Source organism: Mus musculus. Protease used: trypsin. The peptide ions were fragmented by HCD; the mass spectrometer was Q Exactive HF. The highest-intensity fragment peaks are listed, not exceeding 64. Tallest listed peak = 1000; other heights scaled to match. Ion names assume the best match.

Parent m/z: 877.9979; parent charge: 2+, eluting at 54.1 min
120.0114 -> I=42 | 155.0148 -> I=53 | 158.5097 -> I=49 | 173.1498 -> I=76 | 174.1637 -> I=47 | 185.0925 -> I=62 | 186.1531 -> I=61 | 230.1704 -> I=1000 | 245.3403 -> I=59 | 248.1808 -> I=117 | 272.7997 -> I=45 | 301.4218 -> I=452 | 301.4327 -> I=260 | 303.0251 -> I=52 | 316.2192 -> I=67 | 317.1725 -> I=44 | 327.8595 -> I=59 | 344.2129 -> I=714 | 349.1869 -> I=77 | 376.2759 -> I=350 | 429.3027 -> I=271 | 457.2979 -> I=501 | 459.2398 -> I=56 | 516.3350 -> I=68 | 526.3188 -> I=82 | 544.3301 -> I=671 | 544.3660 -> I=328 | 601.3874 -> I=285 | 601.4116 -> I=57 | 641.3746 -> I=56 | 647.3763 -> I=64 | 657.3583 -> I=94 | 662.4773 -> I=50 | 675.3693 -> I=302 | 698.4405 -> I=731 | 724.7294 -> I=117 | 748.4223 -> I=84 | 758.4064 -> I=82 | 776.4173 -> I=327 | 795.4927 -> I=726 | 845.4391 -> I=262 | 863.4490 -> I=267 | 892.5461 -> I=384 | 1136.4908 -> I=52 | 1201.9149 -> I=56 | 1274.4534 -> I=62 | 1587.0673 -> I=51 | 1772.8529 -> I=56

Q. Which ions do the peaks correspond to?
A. 185.09 is int. SP, 230.17 is tag ion, 316.22 is a1, 344.21 is b1, 349.19 is int. PPPG, 376.28 is y1, 429.30 is a2, 457.30 is b2, 516.34 is a3, 526.32 is b3-H2O, 544.33 is b3, 544.37 is y3, 601.39 is y4, 647.38 is a4, 657.36 is b4-H2O, 675.37 is b4, 698.44 is y5, 748.42 is a5, 758.41 is b5-H2O, 776.42 is b5, 795.49 is y6, 845.44 is b6-H2O, 863.45 is b6, 892.55 is y7

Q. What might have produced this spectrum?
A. [TMT6plex]-NLSMTSPPPGPAK[TMT6plex]
Probability correct: 0.99

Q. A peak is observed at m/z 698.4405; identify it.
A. mz=698.4405; ion=y5; description=the last 5 residues (PGPAK), charge 1+